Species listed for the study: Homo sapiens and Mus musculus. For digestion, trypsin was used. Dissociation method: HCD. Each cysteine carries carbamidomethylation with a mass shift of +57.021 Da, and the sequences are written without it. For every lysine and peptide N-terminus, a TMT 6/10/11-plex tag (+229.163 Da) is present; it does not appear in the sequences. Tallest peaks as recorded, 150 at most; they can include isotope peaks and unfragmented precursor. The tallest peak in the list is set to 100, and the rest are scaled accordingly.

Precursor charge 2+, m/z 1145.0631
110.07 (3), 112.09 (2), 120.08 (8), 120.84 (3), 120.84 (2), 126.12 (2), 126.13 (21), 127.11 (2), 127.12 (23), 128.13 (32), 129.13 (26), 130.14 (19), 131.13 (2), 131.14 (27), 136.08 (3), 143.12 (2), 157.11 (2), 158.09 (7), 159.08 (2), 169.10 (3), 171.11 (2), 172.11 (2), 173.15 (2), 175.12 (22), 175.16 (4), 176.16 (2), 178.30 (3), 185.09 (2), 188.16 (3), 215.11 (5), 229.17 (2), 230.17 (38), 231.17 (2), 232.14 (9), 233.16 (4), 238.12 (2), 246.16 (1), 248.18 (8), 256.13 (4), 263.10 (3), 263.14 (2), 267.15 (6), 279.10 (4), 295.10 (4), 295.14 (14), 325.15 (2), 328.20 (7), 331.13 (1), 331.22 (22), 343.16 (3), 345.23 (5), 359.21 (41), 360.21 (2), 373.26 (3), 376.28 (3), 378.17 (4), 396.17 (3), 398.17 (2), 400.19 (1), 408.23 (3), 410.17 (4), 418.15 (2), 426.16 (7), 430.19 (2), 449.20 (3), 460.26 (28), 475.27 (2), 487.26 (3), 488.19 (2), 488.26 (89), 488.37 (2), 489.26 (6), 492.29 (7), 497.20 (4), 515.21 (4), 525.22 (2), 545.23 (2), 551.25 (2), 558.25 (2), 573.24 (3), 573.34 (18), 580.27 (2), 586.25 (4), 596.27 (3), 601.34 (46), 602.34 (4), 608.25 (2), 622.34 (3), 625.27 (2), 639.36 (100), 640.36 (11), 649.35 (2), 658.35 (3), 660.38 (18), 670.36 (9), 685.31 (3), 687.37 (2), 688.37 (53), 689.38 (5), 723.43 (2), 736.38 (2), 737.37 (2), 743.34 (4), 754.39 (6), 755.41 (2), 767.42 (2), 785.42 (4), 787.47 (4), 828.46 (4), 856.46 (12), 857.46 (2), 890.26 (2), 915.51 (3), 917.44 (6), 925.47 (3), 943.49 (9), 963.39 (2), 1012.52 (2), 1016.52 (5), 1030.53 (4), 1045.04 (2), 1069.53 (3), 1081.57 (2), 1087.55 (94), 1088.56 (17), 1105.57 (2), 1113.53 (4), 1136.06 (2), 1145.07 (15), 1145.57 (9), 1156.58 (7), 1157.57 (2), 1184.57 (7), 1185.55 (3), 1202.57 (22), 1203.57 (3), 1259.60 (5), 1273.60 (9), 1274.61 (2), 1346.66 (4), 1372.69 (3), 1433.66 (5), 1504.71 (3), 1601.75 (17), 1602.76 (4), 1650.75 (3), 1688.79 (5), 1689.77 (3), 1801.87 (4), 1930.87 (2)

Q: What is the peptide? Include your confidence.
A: EELSPASSGN[Deamidated]AVYDFFIGR
Probability correct: 0.98
Alternatives: n/a

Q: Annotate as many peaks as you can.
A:
112.09 R-NH3 immonium
120.08 F immonium
126.12 reporter ion
126.13 reporter ion
127.12 reporter ion
128.13 reporter ion
129.13 reporter ion
130.14 reporter ion
131.14 reporter ion
136.08 Y immonium
143.12 int AV-CO
157.11 y1-H2O
158.09 y1-NH3
159.08 int AS
169.10 int PA
171.11 int AV
175.12 y1
185.09 int SP
215.11 y2-NH3
230.17 cleaved tag
231.17 cleaved tag 13C
232.14 y2
256.13 int SPA
263.10 int DF
263.14 int VY
267.15 int FF-CO
279.10 int YD
295.14 int FF
328.20 y3-NH3
331.22 a1
343.16 int SPAS
345.23 y3
359.21 b1
378.17 int VYD
408.23 int FFI
410.17 int DFF
426.16 int YDF
449.20 int N[Deamidated]AVY
460.26 a2
475.27 y4-NH3
488.26 b2
489.26 b2 13C
492.29 y4
515.21 int PASSGN[Deamidated]
573.34 a3
601.34 b3
602.34 b3 13C
622.34 y5-NH3
639.36 y5
640.36 y5 13C
660.38 a4
670.36 b4-H2O
688.37 b4
689.38 b4 13C
736.38 y6-H2O
737.37 y6-NH3
754.39 y6
767.42 b5-H2O
785.42 b5
828.46 a6
856.46 b6
857.46 b6 13C
917.44 y7
925.47 b7-H2O
943.49 b7
1012.52 b8-H2O
1016.52 y8
1030.53 b8
1069.53 b9-H2O
1087.55 b9
1088.56 b9 13C
1136.06 p-H2O²⁺
1145.07 p²⁺
1145.57 p²⁺ 13C
1184.57 b10-H2O
1185.55 b10-NH3
1202.57 b10
1203.57 b10 13C
1259.60 y11
1273.60 b11
1274.61 b11 13C
1346.66 y12
1372.69 b12
1433.66 y13
1504.71 y14
1601.75 y15
1602.76 y15 13C
1650.75 b14
1688.79 y16
1801.87 y17

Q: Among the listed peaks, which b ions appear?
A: b1, b2, b3, b4, b5, b6, b7, b8, b9, b10, b11, b12 and b14.

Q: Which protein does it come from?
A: Delta(14)-sterol reductase LBR (Lbr, Q3U9G9, Mus musculus), residues 365 to 383.